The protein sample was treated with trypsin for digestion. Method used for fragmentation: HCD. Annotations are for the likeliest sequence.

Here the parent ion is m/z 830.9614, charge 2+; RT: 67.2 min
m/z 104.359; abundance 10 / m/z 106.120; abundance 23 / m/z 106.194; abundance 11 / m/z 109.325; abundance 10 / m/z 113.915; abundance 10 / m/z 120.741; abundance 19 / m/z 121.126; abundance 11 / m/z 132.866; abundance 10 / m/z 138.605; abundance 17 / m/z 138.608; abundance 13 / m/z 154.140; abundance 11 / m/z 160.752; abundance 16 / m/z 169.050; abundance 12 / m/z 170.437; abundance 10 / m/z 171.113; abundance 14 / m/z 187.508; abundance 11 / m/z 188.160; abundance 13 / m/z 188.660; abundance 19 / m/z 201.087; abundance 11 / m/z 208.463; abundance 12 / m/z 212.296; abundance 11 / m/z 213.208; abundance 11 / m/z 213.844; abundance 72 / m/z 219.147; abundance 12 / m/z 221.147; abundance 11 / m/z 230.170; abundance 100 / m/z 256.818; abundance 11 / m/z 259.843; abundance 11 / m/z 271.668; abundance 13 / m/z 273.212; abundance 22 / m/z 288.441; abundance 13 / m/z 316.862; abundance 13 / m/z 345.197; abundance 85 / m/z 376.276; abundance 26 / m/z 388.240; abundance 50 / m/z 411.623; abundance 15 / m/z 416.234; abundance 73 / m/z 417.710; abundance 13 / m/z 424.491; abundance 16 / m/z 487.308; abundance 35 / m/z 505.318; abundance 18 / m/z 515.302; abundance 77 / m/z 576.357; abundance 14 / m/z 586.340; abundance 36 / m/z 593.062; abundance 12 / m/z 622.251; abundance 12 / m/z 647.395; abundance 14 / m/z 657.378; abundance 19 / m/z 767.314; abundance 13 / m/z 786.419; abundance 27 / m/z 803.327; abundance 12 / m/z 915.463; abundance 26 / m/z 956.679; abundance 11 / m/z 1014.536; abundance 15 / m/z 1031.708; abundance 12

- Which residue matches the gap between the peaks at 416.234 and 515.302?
  Observed difference: 99.068. Matching residue: valine (V). Residue mass: 99.068.

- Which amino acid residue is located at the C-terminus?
  It is lysine (K).

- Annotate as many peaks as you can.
  376.276 y1 | 505.318 y2 | 576.357 y3 | 647.395 y4 | 345.197 b1 | 416.234 b2 | 515.302 b3 | 586.340 b4 | 657.378 b5 | 786.419 b6 | 915.463 b7 | 1014.536 b8 | 388.240 a2 | 487.308 a3 | 171.113 internal-AV | 201.087 internal-AE | 230.170 tag ion

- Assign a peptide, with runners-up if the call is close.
  [+229.1629]-DAVAAEEVAAEK[+229.1629] (0.99)

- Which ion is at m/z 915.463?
  The ion b7 accounts for m/z 915.463: the first 7 residues (DAVAAEE), charge 1+.

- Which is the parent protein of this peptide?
  Anon1A4 (Df31, O16043), residues 28 to 39.